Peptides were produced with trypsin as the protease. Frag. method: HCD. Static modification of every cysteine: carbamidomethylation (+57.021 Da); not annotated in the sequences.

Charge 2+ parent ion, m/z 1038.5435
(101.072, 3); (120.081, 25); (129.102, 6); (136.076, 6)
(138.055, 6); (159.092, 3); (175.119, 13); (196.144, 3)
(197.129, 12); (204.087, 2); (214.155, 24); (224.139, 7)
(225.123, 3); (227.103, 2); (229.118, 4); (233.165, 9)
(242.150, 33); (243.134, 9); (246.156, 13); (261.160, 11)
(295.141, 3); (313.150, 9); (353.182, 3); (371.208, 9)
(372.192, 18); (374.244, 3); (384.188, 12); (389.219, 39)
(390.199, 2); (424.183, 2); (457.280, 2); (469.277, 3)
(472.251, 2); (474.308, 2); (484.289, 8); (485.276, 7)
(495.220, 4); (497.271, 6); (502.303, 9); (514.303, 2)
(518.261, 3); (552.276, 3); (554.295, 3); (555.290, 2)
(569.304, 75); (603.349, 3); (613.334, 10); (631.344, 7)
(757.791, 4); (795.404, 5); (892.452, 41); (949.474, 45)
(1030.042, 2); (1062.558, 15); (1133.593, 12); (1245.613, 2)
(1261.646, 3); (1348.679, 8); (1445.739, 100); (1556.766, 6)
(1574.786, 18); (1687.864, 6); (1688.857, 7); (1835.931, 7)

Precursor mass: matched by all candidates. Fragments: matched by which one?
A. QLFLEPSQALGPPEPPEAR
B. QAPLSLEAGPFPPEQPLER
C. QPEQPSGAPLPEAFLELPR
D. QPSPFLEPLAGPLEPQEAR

A fits best. Per candidate, the matched b and y ions number 18 for A, 3 for B, 2 for C and 3 for D.

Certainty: 0.99
Interpreted peaks: {"101.072": "a1", "120.081": "F immonium", "175.119": "y1", "214.155": "a2", "224.139": "b2-H2O", "225.123": "b2-NH3", "227.103": "int(EP)", "233.165": "int(LF-CO)", "242.150": "b2", "243.134": "int(LE)", "246.156": "y2", "261.160": "int(LF)", "295.141": "int(PSQ-H2O)", "313.150": "int(PSQ)", "371.208": "b3-H2O", "372.192": "b3-NH3", "374.244": "int(LFL)", "384.188": "int(PSQA)", "389.219": "b3", "472.251": "y4", "474.308": "a4", "484.289": "b4-H2O", "485.276": "b4-NH3", "497.271": "int(PSQAL)", "502.303": "b4", "518.261": "int(PPEPP)", "552.276": "y5-NH3", "554.295": "int(PSQALG)", "569.304": "y5", "603.349": "a5", "613.334": "b5-H2O", "631.344": "b5", "795.404": "y7", "892.452": "y8", "949.474": "y9", "1062.558": "y10", "1133.593": "y11", "1261.646": "y12", "1348.679": "y13", "1445.739": "y14", "1556.766": "y15-H2O", "1574.786": "y15", "1687.864": "y16", "1688.857": "y16 isotope"}